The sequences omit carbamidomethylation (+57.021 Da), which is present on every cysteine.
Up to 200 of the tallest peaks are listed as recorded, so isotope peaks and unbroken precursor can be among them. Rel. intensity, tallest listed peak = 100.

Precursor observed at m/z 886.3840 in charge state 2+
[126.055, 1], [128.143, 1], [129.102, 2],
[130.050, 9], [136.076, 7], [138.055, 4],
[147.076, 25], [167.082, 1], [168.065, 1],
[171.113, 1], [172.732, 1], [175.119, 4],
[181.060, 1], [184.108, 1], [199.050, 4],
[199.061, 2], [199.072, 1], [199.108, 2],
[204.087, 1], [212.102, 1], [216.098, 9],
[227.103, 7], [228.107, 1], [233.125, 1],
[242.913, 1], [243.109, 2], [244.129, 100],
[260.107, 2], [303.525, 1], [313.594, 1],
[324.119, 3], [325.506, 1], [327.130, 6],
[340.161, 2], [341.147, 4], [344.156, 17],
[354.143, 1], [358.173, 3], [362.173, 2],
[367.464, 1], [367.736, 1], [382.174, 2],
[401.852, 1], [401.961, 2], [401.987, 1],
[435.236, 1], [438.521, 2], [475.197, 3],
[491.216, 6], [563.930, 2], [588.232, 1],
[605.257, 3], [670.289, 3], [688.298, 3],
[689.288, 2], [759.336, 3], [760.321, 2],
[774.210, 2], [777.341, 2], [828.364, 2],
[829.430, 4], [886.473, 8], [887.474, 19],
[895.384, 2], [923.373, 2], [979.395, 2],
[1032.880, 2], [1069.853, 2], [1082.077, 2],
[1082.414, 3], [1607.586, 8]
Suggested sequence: TNQMPTYENTAYNPQ - 90%
Mods: none
Molecular formula: C75H110N20O28S
Calculated mass: 1770.7519 Da
Share of listed intensity explained: 64%
Cleavages seen: 6 of 14
Organism: Schistosoma mansoni
Annotated peaks: y1-NH3+ 130.050, imm Y 136.076, y1+ 147.076, int. PT-CO 171.113, int. NP-CO 184.108, b2-NH3+ 199.072, int. PT 199.108, int. NP 212.102, b2+ 216.098, y2-NH3+ 227.103, y2-NH3+ isotope 228.107, int. NQ 243.109, y2+ 244.129, int. QM 260.107, b3-NH3+ 327.130, y3-H2O+ 340.161, y3-NH3+ 341.147, b3+ 344.156, y3+ 358.173, int. PTY 362.173, b4+ 475.197, int. PTYE 491.216, int. PTYEN 605.257

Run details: The sample originates from Schistosoma mansoni. Recorded for this sample: material: esophageal fragment; time: adult, 45 days after mouse infection. The protease used was trypsin.